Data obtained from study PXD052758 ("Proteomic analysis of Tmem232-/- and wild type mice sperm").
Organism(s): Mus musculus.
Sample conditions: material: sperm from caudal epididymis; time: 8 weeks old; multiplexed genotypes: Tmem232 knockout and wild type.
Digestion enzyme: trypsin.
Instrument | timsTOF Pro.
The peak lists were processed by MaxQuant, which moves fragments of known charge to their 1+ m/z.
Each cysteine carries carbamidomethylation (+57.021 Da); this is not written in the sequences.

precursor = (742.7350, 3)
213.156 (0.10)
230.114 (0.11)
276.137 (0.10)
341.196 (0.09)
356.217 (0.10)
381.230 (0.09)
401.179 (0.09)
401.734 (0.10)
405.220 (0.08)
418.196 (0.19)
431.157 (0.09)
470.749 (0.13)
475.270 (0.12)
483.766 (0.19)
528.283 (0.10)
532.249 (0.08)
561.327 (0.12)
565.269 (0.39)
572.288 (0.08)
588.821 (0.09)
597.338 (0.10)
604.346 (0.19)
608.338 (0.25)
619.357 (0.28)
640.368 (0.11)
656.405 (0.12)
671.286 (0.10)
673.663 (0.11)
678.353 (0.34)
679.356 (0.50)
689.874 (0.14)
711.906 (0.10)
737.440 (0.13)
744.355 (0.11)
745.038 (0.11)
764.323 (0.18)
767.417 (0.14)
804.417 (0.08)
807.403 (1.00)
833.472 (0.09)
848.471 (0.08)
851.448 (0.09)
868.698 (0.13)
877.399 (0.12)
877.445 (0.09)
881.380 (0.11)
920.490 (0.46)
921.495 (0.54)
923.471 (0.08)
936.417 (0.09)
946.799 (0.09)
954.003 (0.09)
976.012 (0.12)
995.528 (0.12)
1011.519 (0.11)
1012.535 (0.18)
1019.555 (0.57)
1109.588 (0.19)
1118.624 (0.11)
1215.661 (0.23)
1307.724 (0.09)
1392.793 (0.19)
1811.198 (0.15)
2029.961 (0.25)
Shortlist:
  FKFPVTQYPVVLEIFNER, secure
Modified residues: none; Chemical formula: C108H160N24O27; Calculated mass: 2225.1885 Da; Matched intensity: 48%; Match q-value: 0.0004; Protein's organism: Mus musculus; Precursor neutral mass: 2225.183 Da
Interpreted peaks:
int TQ 230.114
int LEI 356.217
y3-NH3+ 401.179
y3+ 418.196
y4+ 565.269
y10++ 608.338
b5+ 619.357
y5+ 678.353
y11++ 689.874
y13++ 804.417
y6+ 807.403
b7+ 848.471
y7+ 920.490
y7+ isotope 921.495
y16++ 976.012
b8+ 1011.519
y8+ 1019.555
y9+ 1118.624
y10+ 1215.661